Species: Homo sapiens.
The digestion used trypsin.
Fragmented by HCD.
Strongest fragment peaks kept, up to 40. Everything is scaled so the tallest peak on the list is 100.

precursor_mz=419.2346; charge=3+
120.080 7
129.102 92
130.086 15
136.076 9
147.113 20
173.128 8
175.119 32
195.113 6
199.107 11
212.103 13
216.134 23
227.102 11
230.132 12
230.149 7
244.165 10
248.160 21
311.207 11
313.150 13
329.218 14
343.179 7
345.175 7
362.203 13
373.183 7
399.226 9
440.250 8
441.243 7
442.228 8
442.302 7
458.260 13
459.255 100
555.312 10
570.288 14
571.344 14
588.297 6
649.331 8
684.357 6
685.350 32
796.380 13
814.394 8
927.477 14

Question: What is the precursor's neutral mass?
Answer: Multiplying (m/z − 1.00728) by 3 gives a neutral mass of 1254.682 Da.

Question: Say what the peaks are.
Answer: 129.102 [y(1)-H2O]; 130.086 [y(1)-NH3]; 147.113 [y(1)]; 173.128 [a(2)]; 199.107 [int EP-CO]; 212.103 [int PN]; 216.134 [int SK]; 227.102 [int EP]; 230.132 [y(4)++]; 230.149 [y(2)-H2O]; 248.160 [y(2)]; 311.207 [b(3)-H2O]; 313.150 [int PNT]; 329.218 [b(3)]; 343.179 [y(6)++]; 345.175 [y(3)-NH3]; 362.203 [y(3)]; 399.226 [b(7)++]; 441.243 [y(4)-H2O]; 442.228 [y(4)-NH3]; 442.302 [b(4)]; 458.260 [int SKLE]; 459.255 [y(4)]; 570.288 [y(5)-H2O]; 571.344 [b(5)]; 588.297 [y(5)]; 685.350 [y(6)]; 796.380 [y(7)-H2O]; 814.394 [y(7)]; 927.477 [y(8)]

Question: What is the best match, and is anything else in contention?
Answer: LSKLEPEPNTK - confident

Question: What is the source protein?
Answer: Syntaxin-18 (STX18, Q9P2W9), residues 166 to 176.

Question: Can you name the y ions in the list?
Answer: y1, y2, y3, y4, y5, y6, y7 and y8.

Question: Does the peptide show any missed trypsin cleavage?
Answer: 1 altogether: after K3.

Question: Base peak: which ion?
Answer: The ion y(4) gives the peak at m/z 459.255; it corresponds to the last 4 residues (PNTK), charge 1+.